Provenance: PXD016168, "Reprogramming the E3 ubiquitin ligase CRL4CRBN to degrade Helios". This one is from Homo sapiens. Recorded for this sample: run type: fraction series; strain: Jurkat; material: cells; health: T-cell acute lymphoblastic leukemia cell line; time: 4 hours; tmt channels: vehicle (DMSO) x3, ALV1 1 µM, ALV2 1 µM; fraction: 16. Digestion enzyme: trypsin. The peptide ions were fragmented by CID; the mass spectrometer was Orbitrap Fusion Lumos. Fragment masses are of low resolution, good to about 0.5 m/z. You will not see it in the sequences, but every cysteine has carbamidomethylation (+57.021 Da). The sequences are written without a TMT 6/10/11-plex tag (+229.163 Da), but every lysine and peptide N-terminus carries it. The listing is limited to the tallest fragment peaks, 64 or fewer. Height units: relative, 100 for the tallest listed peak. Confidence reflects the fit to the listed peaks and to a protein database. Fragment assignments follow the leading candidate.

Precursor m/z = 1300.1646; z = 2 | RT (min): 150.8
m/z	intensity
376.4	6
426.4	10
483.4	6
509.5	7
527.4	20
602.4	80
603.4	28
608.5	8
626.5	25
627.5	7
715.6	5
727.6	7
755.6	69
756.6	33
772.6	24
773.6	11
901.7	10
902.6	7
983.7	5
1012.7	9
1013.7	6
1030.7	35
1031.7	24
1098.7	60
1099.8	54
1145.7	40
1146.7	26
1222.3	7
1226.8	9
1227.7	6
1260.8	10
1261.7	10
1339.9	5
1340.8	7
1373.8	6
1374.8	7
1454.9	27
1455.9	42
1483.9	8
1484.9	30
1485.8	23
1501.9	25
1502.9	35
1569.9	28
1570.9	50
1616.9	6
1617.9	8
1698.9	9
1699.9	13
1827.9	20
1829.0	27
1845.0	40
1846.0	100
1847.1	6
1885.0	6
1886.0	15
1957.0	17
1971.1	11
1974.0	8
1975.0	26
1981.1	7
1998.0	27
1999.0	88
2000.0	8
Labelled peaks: 376.4 [y1], 426.4 [b2], 509.5 [b3-H2O], 527.4 [b3], 602.4 [y3], 603.4 [y3 iso1], 608.5 [b4-H2O], 626.5 [b4], 627.5 [b4 iso1], 715.6 [y4], 727.6 [a5], 755.6 [b5], 756.6 [b5 iso1], 772.6 [y5], 773.6 [y5 iso1], 901.7 [y6], 902.6 [y6 iso1], 983.7 [b7], 1012.7 [y7-H2O], 1013.7 [y7-H2O iso1], 1030.7 [y7], 1031.7 [y7 iso1], 1098.7 [b8], 1099.8 [b8 iso1], 1145.7 [y8], 1146.7 [y8 iso1], 1226.8 [b9], 1227.7 [b9 iso1], 1260.8 [y9], 1261.7 [y9 iso1], 1339.9 [b10], 1373.8 [y10], 1454.9 [b11], 1483.9 [y11-H2O], 1484.9 [y11-NH3], 1485.8 [y11-NH3 iso1], 1501.9 [y11], 1569.9 [b12], 1616.9 [y12], 1698.9 [b13], 1827.9 [b14], 1829.0 [b14 iso1], 1845.0 [y14], 1885.0 [b15], 1957.0 [y15-NH3], 1974.0 [y15], 1981.1 [b16-NH3], 1998.0 [b16]
Possible sequences:
1) PVTVEPMDQLDDEEGLPEK, probability 99%
Modifications: only the fixed ones
Precursor mass error: +0.2 ppm
Matched intensity: 69%
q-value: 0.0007
Organism: Homo sapiens
Neutral mass: 2598.315 Da
Residues whose order the peaks leave open: P1-V2, P6-M7, P17-E18